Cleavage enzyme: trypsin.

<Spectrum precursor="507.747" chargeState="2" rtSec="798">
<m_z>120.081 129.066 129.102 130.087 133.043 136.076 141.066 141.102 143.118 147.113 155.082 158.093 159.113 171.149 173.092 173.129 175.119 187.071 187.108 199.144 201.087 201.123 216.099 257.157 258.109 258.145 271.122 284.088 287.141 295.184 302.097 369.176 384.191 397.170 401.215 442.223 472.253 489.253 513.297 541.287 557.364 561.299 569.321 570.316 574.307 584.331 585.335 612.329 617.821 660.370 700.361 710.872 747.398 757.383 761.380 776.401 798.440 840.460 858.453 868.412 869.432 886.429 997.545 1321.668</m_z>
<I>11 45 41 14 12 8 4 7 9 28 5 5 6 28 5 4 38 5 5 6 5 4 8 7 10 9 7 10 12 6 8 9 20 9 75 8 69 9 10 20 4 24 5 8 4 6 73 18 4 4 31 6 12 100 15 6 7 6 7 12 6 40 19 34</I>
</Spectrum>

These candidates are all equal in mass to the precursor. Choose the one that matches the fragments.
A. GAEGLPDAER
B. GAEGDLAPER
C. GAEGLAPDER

B - GAEGDLAPER. Match counts for b and y ions: 6 for A, 9 for B and 6 for C.

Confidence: 0.99
Fragment ions: y1 +R (175.12) | y3 +PE (401.22) | y4 +A (472.25) | y5 +L (585.34) | y6 +D (700.36) | y7 +G (757.38) | y8 +E (886.43) | b2 +GA (129.07) | b3 +E (258.11) | y1-NH3 (158.09) | y3-NH3 (384.19) | y8-H2O (868.41) | int(AE-CO) (173.09) | int(EG) (187.07) | int(AE) (201.09) | int(EGD-H2O) (284.09) | int(EGD) (302.10)